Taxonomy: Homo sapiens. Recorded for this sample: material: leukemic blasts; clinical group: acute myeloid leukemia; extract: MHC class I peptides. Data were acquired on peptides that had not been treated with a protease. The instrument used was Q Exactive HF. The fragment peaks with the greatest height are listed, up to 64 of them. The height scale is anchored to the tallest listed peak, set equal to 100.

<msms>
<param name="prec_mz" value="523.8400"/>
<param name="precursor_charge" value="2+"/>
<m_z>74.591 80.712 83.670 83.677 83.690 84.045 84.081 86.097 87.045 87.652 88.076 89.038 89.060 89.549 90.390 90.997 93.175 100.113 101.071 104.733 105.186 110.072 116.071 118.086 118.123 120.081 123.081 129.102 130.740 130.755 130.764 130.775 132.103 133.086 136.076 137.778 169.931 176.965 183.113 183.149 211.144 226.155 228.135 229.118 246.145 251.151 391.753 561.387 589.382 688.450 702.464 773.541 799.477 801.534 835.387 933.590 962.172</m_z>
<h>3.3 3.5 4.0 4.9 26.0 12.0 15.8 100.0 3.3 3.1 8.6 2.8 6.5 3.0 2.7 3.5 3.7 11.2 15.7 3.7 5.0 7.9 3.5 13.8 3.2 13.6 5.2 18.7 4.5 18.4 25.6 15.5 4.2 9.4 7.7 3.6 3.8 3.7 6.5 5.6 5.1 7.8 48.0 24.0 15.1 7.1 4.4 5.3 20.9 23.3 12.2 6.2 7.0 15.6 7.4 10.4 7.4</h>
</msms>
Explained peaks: y1 = 118.086; y2 = 246.145; y8 = 933.590; b2 = 211.144; b5 = 589.382; b6 = 702.464; b7 = 801.534; y2-H2O = 228.135; y2-NH3 = 229.118; a2 = 183.149; a5 = 561.387; a7 = 773.541; internal PKLHIV = 688.450; imm Q-NH3 = 84.045; imm K-NH3 = 84.081; imm L/I = 86.097; imm Q = 101.071; imm H = 110.072
Peptide matches:
  LPKLHIVQV [very high]
Modified residues: none; Molecular formula: C50H87N13O11; Theoretical neutral mass: 1045.6648 Da; Precursor mass error: +0.6 ppm; Intensity explained: 55%; Source protein: Chloride intracellular channel protein 1 (CLIC1, O00299); Protein positions: 181-189; Organism: Homo sapiens; Order taken from the database: K3-H5